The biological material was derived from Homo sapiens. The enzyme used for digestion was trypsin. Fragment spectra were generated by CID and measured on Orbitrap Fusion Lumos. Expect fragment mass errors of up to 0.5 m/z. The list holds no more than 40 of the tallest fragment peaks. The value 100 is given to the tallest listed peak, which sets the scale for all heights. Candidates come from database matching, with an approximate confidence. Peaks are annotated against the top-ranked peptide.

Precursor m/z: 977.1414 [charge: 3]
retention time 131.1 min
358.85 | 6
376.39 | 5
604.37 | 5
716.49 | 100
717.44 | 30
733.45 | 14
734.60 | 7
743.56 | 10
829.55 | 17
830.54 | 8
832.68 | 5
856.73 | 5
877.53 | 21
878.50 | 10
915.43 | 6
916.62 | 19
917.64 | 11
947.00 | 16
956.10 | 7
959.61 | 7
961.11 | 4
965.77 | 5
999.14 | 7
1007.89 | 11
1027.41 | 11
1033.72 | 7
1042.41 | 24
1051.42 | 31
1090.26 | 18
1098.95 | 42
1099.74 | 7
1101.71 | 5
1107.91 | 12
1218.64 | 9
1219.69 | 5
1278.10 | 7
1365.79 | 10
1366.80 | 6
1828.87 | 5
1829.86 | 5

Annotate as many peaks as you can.
716.49 [y(4)], 358.85 [y(4) 2+], 829.55 [y(5)], 916.62 [y(6)], 1101.71 [y(8)], 856.73 [y(13) 2+], 1027.41 [y(16) 2+], 1098.95 [y(18) 2+], 604.37 [b(4)], 733.45 [b(5)], 877.53 [b(7)], 1218.64 [b(10)], 1365.79 [b(11)], 1828.87 [b(15)], 1007.89 [b(17) 2+], 1051.42 [b(18) 2+], 1107.91 [b(19) 2+], 1090.26 [y(18)-H2O 2+], 832.68 [b(14)-H2O 2+], 1042.41 [b(18)-H2O 2+ or b(18)-NH3 2+], 717.44 [y(4) 13C], 734.60 [b(5) 13C], 830.54 [y(5) 13C], 878.50 [b(7) 13C], 917.64 [y(6) 13C], 1219.69 [b(10) 13C], 1366.80 [b(11) 13C], 1829.86 [b(15) 13C]

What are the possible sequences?
(+229.16)-SSSLEGSPDEFSNDFGQSLPNEK(+229.16), confident

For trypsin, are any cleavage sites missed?
Count: 0.

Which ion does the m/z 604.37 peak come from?
Identity of m/z 604.37: b(4) - the first 4 residues (SSSL), charge 1+.